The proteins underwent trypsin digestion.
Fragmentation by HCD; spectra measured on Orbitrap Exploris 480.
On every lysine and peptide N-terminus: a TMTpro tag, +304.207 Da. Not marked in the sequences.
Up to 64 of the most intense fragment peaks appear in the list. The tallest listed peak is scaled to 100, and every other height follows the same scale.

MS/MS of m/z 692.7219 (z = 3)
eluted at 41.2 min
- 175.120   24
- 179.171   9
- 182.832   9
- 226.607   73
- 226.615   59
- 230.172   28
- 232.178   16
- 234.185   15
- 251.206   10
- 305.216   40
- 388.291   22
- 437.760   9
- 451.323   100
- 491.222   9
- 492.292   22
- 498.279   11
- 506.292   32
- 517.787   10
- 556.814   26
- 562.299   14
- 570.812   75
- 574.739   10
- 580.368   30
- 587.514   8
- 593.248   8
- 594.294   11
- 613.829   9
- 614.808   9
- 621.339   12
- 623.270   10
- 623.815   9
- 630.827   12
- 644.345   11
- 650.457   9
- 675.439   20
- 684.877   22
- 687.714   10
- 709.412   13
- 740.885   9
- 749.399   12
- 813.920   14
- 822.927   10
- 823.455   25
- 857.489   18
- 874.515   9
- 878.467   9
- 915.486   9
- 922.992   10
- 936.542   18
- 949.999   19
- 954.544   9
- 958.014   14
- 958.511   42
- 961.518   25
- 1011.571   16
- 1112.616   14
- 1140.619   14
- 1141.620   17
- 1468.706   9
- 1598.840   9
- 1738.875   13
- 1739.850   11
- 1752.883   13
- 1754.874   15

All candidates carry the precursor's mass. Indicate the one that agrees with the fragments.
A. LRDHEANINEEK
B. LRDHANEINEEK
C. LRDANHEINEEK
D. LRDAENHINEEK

Best fit: C

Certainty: confident
What each peak is: 451.323 -> y1, 570.812 -> b7++, 305.216 -> cleaved tag, 506.292 -> b6++, 580.368 -> y2, 823.455 -> y4, 936.542 -> y5, 857.489 -> b5-NH3, 1141.620 -> b7 isotope, 1011.571 -> b6, 562.299 -> b7-NH3++, 1140.619 -> b7, 1112.616 -> a7, 709.412 -> y3, 874.515 -> b5, 437.760 -> b5++